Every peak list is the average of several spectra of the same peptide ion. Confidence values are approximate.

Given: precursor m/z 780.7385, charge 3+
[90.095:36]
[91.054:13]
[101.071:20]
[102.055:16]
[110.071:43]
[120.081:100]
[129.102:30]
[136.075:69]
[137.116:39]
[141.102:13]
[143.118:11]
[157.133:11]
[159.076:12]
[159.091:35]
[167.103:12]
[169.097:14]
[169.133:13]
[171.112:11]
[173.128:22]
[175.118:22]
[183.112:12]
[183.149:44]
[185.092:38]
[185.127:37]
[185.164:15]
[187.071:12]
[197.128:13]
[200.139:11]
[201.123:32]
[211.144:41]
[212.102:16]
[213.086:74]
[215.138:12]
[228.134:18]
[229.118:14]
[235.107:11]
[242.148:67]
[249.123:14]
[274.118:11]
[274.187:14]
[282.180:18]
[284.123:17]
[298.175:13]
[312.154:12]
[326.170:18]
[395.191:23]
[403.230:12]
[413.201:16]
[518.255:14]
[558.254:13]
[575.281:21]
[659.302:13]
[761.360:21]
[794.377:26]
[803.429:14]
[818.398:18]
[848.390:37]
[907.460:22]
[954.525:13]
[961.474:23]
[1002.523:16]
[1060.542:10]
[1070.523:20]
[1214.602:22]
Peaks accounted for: 120.08 (immonium F), 136.08 (immonium Y), 242.15 (y2), 110.07 (immonium H), 848.39 (y7), 185.13 (y1), 159.09 (immonium W), 794.38 (b7), 961.47 (y8), 907.46 (b8), 575.28 (y5), 761.36 (y6), 101.07 (immonium Q), 1070.52 (b9), 228.13 (b2), 102.06 (immonium E), 558.25 (y5-NH3), 312.15 (b3-NH3), 200.14 (a2), 1060.54 (y9)
Suggested sequence: VQTQEHAIYPLVISWFADGR[Label:13C(6)15N(4)] (confidence 0.99)
Chemical formula: C102[13C]6H160N24[15N]4O30 | Cleavages seen: 11 of 19 | Protein: Phosphoribosylglycinamide formyltransferase (purN, P08179) | Protein positions: 169-188 | Organism: Escherichia coli

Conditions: Sample species: Escherichia coli. Fragmentation by HCD.